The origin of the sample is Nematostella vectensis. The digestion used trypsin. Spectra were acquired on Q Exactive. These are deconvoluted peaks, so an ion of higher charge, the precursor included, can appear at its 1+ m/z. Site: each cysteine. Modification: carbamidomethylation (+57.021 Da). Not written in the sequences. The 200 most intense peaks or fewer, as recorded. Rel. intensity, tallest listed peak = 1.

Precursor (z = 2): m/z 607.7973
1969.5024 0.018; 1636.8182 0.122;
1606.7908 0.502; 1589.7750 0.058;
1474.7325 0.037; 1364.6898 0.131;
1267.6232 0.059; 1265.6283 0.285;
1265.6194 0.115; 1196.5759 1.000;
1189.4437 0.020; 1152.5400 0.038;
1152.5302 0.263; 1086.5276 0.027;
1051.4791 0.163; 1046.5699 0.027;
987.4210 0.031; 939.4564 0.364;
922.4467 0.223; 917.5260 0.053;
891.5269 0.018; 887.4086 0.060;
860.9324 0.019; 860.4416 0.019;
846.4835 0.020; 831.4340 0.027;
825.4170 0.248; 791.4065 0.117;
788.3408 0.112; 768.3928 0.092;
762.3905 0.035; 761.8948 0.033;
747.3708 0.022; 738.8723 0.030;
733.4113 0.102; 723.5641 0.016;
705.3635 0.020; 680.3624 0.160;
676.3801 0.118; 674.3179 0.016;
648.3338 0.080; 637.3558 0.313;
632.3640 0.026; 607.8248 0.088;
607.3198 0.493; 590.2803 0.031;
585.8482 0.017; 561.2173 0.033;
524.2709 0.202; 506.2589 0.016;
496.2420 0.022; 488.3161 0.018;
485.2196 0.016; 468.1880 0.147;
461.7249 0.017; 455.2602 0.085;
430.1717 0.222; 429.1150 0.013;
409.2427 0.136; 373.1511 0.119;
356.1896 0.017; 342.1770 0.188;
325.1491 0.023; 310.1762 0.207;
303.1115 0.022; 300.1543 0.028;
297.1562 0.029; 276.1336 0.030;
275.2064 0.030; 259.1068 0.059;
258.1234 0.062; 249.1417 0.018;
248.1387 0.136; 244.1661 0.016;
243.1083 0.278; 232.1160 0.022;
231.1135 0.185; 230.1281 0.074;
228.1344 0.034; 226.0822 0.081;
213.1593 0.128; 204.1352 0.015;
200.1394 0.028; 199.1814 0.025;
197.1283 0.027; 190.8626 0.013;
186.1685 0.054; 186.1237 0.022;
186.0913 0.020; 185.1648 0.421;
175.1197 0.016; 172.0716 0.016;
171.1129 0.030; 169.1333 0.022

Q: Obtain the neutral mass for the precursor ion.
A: The calculation (m/z − 1.00728) × 2 returns 1213.580 Da.

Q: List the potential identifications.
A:
1. QFNGMIDVYK: 0.99

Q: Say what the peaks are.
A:
939.4564: y8
637.3558: y5
825.4170: y7
430.1717: b4-NH3
310.1762: y2
524.2709: y4
248.1387: a2
409.2427: y3
373.1511: b3-NH3
788.3408: b7-H2O
768.3928: y6
258.1234: b2-H2O
887.4086: b8-H2O
259.1068: b2-NH3
561.2173: b5-NH3
276.1336: b2
1086.5276: y9
303.1115: internal NGM
249.1417: a2 M+1
461.7249: y8-NH3^2+
506.2589: y4-H2O